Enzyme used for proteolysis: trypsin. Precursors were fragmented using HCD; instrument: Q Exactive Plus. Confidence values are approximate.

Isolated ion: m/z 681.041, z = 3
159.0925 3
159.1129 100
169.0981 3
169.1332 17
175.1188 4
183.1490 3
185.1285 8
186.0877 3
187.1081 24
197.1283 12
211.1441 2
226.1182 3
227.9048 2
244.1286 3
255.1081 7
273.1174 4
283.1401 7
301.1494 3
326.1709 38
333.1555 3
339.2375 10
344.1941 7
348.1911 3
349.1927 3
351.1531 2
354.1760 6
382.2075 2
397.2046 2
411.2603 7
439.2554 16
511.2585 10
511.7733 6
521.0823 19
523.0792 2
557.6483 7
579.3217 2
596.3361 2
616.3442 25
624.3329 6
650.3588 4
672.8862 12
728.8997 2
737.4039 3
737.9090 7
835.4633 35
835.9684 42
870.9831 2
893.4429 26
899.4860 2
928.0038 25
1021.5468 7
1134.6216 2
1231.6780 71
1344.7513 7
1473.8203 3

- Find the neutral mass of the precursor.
  It comes to 2040.101 Da, via (m/z − 1.00728) × 3.

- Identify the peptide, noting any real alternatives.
  1. SVGGAPVEIPLKGGEAASFVR | 0.99

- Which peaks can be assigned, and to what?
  {"159.1129": "a2", "169.0981": "b2-H2O", "169.1332": "internal PV-CO", "175.1188": "y1", "183.1490": "internal IP-CO", "186.0877": "internal GGA", "187.1081": "b2", "197.1283": "internal PV", "211.1441": "internal IP", "226.1182": "b3-H2O", "244.1286": "b3", "283.1401": "b4-H2O", "301.1494": "b4", "326.1709": "internal PVE", "339.2375": "internal PLK", "354.1760": "b5-H2O", "397.2046": "internal APVE", "439.2554": "internal PVEI", "579.3217": "y5", "616.3442": "y12 2+", "650.3588": "y6", "672.8862": "y13 2+", "728.8997": "y14-NH3 2+", "737.4039": "y14 2+", "835.4633": "y16 2+", "835.9684": "y16 2+ M+1", "870.9831": "y17 2+", "893.4429": "y9", "899.4860": "y18 2+", "928.0038": "y19 2+", "1021.5468": "y10", "1134.6216": "y11", "1231.6780": "y12", "1344.7513": "y13"}

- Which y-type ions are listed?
  y1, y5, y6, y9, y10, y11, y12, y13, y14, y16, y17, y18 and y19.

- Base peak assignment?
  The signal at m/z 159.1129 is annotated a2: the first 2 residues (SV), charge 1+, minus CO.

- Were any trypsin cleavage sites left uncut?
  Missed cleavages: 1; C-terminal to K12.